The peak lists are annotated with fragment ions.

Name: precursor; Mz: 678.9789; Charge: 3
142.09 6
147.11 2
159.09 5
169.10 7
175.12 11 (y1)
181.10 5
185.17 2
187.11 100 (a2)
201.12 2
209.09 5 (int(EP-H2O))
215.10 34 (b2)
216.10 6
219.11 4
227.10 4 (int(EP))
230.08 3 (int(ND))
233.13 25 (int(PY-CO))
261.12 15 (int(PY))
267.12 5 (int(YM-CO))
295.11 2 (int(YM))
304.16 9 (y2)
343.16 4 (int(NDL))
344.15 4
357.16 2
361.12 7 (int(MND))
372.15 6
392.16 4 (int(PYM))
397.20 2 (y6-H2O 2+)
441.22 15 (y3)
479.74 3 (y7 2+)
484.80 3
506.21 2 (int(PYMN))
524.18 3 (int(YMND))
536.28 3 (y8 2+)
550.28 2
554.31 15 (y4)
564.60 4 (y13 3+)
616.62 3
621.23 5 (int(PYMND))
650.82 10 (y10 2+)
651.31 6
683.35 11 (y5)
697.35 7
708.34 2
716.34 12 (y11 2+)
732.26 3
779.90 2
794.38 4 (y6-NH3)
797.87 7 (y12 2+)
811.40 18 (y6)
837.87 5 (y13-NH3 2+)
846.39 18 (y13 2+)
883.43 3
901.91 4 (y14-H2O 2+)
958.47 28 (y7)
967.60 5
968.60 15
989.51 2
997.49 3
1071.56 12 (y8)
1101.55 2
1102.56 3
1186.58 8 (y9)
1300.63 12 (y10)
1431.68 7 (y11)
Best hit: DVEPYMNDLFQELHER
Confidence: 99%
PTMs: none | Elemental formula: C89H131N23O30S | Monoisotopic mass: 2033.9153 Da | Precursor mass error: -0.2 ppm | From protein: Uncharacterized protein (NEMVEDRAFT_v1g204606, A7RZU7) | Residues: 193-208 | Organism: Nematostella vectensis | Neutral mass: 2033.915 Da | Residues whose order the peaks leave open: D1-V2

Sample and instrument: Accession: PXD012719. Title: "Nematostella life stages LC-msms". The sample was taken from Nematostella vectensis. Enzymatic digestion was performed using trypsin. For these measurements the instrument was Q Exactive and fragmentation was done by HCD.